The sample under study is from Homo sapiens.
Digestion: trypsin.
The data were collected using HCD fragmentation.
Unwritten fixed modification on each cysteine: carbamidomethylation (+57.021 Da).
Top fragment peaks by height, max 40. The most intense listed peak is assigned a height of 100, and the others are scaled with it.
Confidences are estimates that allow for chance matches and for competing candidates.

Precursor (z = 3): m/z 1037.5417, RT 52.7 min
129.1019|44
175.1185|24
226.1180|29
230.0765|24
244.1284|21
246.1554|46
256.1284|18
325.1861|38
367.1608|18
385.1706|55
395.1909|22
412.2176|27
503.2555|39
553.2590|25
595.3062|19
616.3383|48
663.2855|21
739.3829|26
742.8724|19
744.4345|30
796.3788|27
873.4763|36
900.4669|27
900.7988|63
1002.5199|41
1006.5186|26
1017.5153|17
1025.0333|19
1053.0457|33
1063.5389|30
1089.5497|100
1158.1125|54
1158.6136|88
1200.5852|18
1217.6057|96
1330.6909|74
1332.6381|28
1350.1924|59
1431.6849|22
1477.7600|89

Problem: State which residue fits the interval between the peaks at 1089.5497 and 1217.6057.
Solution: The spacing comes out at 128.0560. That corresponds to glutamine (Q), residue mass 128.0586.

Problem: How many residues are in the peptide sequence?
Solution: Peptide length = 29 residues.

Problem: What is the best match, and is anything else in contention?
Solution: DKPAPGTEPLGPVSSSIFLQSEEKIQEAR
Confidence: 98%
Not ruled out: -

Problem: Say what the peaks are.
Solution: 175.1185 is y1 | 246.1554 is y2 | 503.2555 is y4 | 616.3383 is y5 | 744.4345 is y6 | 873.4763 is y7 | 1002.5199 is y8 | 1089.5497 is y9 | 1217.6057 is y10 | 1330.6909 is y11 | 1477.7600 is y12 | 739.3829 is y12(2+) | 1053.0457 is y19(2+) | 1158.1125 is y21(2+) | 1350.1924 is y25(2+) | 244.1284 is b2 | 412.2176 is b4 | 796.3788 is b8 | 1006.5186 is b10 | 1063.5389 is b11 | 1200.5852 is y10-NH3 | 226.1180 is b2-H2O | 395.1909 is b4-NH3 | 256.1284 is internal-PGT | 385.1706 is internal-PGTE | 553.2590 is internal-PAPGTE | 595.3062 is internal-PGTEPL | 1158.6136 is y21(2+)+i

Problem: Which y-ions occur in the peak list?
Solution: y1, y2, y4, y5, y6, y7, y8, y9, y10, y11, y12, y19, y21 and y25.